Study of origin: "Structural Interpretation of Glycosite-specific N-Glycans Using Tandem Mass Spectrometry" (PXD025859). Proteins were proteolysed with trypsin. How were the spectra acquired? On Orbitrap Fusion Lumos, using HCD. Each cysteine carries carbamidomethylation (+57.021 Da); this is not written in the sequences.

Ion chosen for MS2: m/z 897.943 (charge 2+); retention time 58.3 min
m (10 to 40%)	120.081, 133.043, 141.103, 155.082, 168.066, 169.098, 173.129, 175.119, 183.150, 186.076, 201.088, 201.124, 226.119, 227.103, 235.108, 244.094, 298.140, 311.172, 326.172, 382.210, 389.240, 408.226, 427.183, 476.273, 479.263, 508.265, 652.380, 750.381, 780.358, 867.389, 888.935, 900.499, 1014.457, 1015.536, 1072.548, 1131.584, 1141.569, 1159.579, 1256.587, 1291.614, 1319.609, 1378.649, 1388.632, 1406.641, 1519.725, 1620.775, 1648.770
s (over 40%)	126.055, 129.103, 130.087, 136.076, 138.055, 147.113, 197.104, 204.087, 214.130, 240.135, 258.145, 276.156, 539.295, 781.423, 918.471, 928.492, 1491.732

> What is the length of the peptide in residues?
16 residues in total.

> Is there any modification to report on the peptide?
Negative.

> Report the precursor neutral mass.
1793.871 Da, found by subtracting 1.00728 from the m/z and multiplying the difference by 2.

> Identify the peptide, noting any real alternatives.
1. GRPLDIEFSGSCSLEK	0.99

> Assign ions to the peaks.
y1 +K 147.113 | y2 +E 276.156 | y3 +L 389.240 | y4 +S 476.273 | y7 +GSC 780.358 | y8 +S 867.389 | y9 +F 1014.457 | y11 +IE 1256.587 | b2 +GR 214.130 | b5 +PLD 539.295 | b6 +I 652.380 | b7 +E 781.423 | b8 +F 928.492 | b9²⁺ +S 508.265 | b10 +G 1072.548 | b11 +S 1159.579 | b12 +C 1319.609 | b13 +S 1406.641 | b14 +L 1519.725 | b15 +E 1648.770 | y1-H2O 129.103 | y1-NH3 130.087 | y2-H2O 258.145 | b2-NH3 197.104 | b11-H2O 1141.569 | b13-H2O 1388.632 | a8 900.499 | a11 1131.584 | a12 1291.614 | a13 1378.649 | a14 1491.732 | a15 1620.775 | parent-H2O²⁺ 888.935 | internal SL-CO 173.129 | internal SL 201.124 | internal FS 235.108 | internal PLD 326.172 | immonium F 120.081 | immonium C(cam) 133.043

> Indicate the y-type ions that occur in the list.
y1, y2, y3, y4, y7, y8, y9 and y11.

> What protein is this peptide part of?
NADH dehydrogenase [ubiquinone] 1 alpha subcomplex subunit 10, mitochondrial (Ndufa10, Q99LC3, Mus musculus), residues 101 to 116.